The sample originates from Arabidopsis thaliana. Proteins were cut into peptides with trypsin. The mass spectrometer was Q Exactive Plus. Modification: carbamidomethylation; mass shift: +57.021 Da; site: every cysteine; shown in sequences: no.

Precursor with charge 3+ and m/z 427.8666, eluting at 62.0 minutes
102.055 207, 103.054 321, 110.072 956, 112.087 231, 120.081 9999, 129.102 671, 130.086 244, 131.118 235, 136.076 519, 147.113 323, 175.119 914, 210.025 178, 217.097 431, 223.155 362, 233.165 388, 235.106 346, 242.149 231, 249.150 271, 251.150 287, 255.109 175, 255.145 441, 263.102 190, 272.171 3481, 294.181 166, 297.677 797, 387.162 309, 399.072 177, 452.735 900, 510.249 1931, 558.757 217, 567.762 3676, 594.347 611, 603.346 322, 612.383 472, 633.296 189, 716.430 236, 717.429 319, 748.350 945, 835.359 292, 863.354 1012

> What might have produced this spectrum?
FDDRPSYEPR
How sure: near certain, 99%

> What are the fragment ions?
immonium E: 102.055
immonium R-NH3: 112.087
immonium F: 120.081
immonium Y: 136.076
y1: 175.119
a2: 235.106
y2-NH3: 255.145
b2: 263.102
y2: 272.171
int DDR: 387.162
y7^2: 452.735
y8^2: 510.249
y9-H2O^2: 558.757
y9^2: 567.762
y5-H2O: 633.296

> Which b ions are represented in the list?
b2.

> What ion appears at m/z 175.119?
The ion y1 accounts for m/z 175.119: the last residue (R), charge 1+.